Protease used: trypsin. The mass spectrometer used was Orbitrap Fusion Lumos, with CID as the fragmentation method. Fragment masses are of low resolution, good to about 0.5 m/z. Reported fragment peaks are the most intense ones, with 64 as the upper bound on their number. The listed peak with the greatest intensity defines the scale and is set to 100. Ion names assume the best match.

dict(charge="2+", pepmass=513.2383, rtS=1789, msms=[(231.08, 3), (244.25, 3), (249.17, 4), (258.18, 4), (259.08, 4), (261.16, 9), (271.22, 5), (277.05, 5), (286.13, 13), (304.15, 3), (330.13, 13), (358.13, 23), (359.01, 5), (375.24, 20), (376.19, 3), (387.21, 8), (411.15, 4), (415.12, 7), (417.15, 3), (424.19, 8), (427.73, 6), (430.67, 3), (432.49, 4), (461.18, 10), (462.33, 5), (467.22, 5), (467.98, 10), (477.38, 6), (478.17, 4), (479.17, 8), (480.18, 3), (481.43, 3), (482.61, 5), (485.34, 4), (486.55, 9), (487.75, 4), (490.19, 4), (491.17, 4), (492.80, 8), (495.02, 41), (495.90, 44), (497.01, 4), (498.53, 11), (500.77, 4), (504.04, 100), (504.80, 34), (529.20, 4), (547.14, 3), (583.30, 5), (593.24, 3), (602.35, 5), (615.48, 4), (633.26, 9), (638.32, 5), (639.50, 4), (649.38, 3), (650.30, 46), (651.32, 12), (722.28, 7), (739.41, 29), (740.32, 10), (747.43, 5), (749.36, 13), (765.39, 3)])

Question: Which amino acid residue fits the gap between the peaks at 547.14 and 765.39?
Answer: The separation is 218.25, consistent with tryptophan (W) with dioxidation at residue mass 218.07.

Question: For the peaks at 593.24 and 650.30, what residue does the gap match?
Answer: The spacing of 57.06 matches glycine (G), whose residue mass is 57.02.

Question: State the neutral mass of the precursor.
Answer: Multiplying (m/z − 1.00728) by 2 gives a neutral mass of 1024.462 Da.

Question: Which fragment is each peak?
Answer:
249.17  a_2
259.08  b_2-H2O
261.16  y_2
277.05  b_2
358.13  b_3-H2O
359.01  b_3-H2O iso1
375.24  y_6 2+
415.12  b_4-H2O
461.18  y_3-H2O
479.17  y_3
480.18  y_3 iso1
504.04  prec-H2O 2+
529.20  b_5-H2O
547.14  b_5
593.24  y_4
633.26  y_5-NH3
650.30  y_5
651.32  y_5 iso1
749.36  y_6
765.39  b_6

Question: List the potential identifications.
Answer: EFVGNW(diox)NK
ID confidence: good
Other possibilities: nothing close

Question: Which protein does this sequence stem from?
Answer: Lactadherin (MFGE8, Q08431, Homo sapiens), residues 181 to 188.

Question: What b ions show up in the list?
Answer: b2, b5 and b6.

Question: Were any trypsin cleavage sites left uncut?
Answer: None were missed.